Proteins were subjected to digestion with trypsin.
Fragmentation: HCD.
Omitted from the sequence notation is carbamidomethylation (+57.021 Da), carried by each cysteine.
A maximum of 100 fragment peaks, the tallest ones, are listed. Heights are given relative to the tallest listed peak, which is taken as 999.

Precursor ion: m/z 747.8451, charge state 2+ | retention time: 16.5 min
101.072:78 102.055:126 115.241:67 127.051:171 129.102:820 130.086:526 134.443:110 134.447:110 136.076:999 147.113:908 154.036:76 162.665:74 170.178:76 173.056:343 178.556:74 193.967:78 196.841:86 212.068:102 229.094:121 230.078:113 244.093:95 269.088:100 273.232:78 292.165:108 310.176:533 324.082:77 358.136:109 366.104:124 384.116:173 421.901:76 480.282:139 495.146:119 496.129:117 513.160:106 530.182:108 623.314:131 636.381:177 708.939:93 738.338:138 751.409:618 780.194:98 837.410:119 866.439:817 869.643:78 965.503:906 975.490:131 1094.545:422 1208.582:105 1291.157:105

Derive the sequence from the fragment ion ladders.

The precursor ion at m/z 747.8451 carries charge 2+, so its neutral mass is 1493.676 Da.

Starting from water plus a proton (19.018), the y series reads from the C-terminus:
y1 147.113: +128.095 = K
y2 310.176: +163.063 = Y
y4 480.282: +170.106 = a gap, perhaps A + V, or G + L/I
y5 636.381: +156.099 = R
y6 751.409: +115.028 = D
y7 866.439: +115.030 = D
y8 965.503: +99.064 = V
y9 1094.545: +129.042 = E
y10 1208.582: +114.037 = N
The last y ion falls 286.10 short of MH+, which corresponds to residues not identified by this step

b series | from N-terminus | start H+ (1.007):
b2 173.056: +172.049 = a gap, perhaps D + G
b 530.182: +357.126 = residues not identified by this step

b 173.056 plus y 1208.582 differs from the neutral mass plus two protons by 114.05 = N

Result: [gap 172.049]NNEVDDR[gap 170.106]YK, incomplete where a mass is shown.

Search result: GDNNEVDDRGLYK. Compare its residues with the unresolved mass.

The gap of 172.049 is GD, calculated 172.048.
The gap of 170.106 is GL, calculated 170.106.
The peptide's calculated mass is 1493.675 Da.

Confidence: almost certain
Assigned peaks: 102.055 E immonium | 129.102 y1-H2O | 130.086 y1-NH3 | 136.076 Y immonium | 147.113 y1 | 173.056 b2 | 229.094 int. NN | 230.078 int. DN | 244.093 int. NE | 269.088 b3-H2O | 292.165 y2-H2O | 310.176 y2 | 358.136 int. NNE | 384.116 b4-NH3 | 480.282 y4 | 513.160 b5-NH3 | 530.182 b5 | 636.381 y5 | 751.409 y6 | 866.439 y7 | 965.503 y8 | 1094.545 y9 | 1208.582 y10